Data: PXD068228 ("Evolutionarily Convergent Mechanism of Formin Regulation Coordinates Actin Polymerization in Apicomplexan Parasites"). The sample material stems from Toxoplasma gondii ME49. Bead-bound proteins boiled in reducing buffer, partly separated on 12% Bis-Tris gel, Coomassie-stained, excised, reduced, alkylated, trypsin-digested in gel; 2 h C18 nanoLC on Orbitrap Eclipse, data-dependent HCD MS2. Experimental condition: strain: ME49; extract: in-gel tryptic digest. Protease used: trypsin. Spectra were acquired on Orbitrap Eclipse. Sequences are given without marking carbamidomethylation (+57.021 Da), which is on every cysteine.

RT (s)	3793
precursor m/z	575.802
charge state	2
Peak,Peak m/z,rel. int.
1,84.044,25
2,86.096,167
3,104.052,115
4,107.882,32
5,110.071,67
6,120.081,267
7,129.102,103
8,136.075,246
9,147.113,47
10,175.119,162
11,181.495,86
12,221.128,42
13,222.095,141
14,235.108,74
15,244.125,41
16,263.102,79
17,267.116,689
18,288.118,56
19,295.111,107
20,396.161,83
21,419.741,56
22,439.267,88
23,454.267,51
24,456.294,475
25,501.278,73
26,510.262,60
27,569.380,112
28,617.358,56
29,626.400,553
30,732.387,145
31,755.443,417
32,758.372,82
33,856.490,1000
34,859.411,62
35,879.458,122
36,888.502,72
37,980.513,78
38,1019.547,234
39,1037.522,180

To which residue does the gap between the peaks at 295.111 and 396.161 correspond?
The observed gap, 101.050, agrees with the residue mass of threonine (T), 101.048.

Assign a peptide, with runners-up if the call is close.
MYTEGLPALR
Conf.: confident

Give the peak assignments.
856.490  y8+
267.116  a2+
626.400  y6+
456.294  y4+
755.443  y7+
136.075  Imm-Y
1019.547  y9+
86.096  Imm-L/I
175.119  y1+
104.052  Imm-M
569.380  y5+
295.111  b2+
439.267  y4-NH3+
396.161  b3+
501.278  y9-H2O++
288.118  int. TEG
419.741  y8-H2O++
84.044  Imm-E-H2O

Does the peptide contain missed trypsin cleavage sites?
There are none.

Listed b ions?
b2 and b3.